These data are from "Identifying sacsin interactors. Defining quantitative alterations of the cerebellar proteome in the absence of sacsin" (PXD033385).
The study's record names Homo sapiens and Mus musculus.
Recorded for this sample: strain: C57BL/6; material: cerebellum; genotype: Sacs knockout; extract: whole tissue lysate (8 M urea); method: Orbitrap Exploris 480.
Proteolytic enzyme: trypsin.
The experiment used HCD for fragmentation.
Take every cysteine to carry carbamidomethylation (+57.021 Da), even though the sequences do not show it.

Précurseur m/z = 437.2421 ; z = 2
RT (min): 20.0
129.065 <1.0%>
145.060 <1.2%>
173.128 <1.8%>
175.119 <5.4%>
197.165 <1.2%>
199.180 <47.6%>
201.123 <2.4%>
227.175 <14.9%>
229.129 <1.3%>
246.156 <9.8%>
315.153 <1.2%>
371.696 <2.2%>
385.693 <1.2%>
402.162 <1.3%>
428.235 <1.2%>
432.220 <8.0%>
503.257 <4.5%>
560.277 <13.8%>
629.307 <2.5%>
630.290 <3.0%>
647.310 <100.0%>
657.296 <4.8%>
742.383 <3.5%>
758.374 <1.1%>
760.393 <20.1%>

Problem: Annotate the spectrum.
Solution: 175.119 y1, 246.156 y2, 432.220 y4, 503.257 y5, 560.277 y6, 647.310 y7, 760.393 y8, 227.175 b2, 229.129 y2-NH3, 315.153 y7-H2O++, 742.383 y8-H2O, 371.696 y8-H2O++, 199.180 a2, 428.235 prec-H2O++, 129.065 internal-GA, 145.060 internal-SG, 173.128 internal-LS-CO, 201.123 internal-LS

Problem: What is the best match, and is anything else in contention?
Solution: {"ILSGAGEAR": 0.99}

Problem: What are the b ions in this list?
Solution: b2.

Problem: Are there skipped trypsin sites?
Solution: Zero missed sites.